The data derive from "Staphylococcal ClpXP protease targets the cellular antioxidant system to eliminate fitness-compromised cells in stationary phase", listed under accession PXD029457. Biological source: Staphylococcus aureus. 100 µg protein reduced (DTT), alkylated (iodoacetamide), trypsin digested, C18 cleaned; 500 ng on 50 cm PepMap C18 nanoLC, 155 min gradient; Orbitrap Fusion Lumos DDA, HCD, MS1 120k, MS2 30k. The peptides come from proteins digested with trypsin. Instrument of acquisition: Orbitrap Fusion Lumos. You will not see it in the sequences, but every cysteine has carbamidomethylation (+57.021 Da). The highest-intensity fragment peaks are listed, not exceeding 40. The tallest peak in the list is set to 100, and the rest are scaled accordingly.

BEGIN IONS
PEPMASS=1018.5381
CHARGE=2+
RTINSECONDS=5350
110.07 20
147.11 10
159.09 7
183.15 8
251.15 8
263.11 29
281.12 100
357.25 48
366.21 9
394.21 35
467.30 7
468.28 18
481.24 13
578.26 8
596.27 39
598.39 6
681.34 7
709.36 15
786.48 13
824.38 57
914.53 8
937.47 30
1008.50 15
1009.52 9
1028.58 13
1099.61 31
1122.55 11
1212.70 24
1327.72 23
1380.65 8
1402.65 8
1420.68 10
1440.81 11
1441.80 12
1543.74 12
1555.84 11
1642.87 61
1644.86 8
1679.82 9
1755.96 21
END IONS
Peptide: [Acetyl]-THLSDLDIANQSTLQPIK
Assignment confidence: 99%
Other possibilities: none in contention
Modifications: acetylation on the N-terminus
Precursor error: +1.5 ppm
Explained intensity: 92%
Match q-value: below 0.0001
Organism: Staphylococcus aureus
Observed mass: 2035.062 Da
Order not fixed by the main ion series: T1-H2, S12-T13, L14-Q15, P16-I17
What each peak is: 147.11 y1 | 357.25 y3 | 598.39 y5 | 786.48 y7 | 914.53 y8 | 1028.58 y9 | 1099.61 y10 | 1212.70 y11 | 1327.72 y12 | 1440.81 y13 | 1555.84 y14 | 1642.87 y15 | 1755.96 y16 | 281.12 b2 | 394.21 b3 | 481.24 b4 | 596.27 b5 | 709.36 b6 | 824.38 b7 | 937.47 b8 | 1008.50 b9 | 1122.55 b10 | 1679.82 b15 | 467.30 y4-H2O | 468.28 y4-NH3 | 263.11 b2-H2O | 578.26 b5-H2O | 1420.68 b13-H2O | 366.21 a3 | 251.15 int. HL | 110.07 imm H | 1441.80 y13 M+1